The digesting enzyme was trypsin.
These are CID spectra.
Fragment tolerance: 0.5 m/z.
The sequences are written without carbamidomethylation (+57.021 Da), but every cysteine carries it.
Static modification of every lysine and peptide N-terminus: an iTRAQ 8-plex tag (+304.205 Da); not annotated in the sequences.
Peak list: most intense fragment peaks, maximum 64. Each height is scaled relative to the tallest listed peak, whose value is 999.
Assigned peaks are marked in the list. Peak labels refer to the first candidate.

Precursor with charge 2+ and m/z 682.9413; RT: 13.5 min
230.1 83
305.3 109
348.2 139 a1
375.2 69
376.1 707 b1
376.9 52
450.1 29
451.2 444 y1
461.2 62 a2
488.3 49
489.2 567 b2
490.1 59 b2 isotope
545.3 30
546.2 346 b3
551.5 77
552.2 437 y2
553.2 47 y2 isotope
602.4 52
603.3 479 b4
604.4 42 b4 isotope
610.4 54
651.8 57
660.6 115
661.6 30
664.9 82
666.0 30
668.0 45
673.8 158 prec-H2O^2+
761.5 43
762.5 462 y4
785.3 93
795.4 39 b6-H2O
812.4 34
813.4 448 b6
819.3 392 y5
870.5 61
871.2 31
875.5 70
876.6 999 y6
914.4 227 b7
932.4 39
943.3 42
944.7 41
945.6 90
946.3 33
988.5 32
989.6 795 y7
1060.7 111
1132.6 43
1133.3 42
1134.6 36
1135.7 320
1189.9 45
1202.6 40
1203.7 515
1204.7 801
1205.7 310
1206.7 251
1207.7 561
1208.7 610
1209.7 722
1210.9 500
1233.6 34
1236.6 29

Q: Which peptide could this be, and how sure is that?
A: ALGGPITK
Certainty: 99%

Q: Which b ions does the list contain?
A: b1, b2, b3, b4, b6 and b7.

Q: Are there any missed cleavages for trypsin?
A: The peptide contains none.

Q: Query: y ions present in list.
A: y1, y2, y4, y5, y6 and y7.

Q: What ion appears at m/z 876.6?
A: m/z 876.6 = y6; the last 6 residues (GGPITK), charge 1+.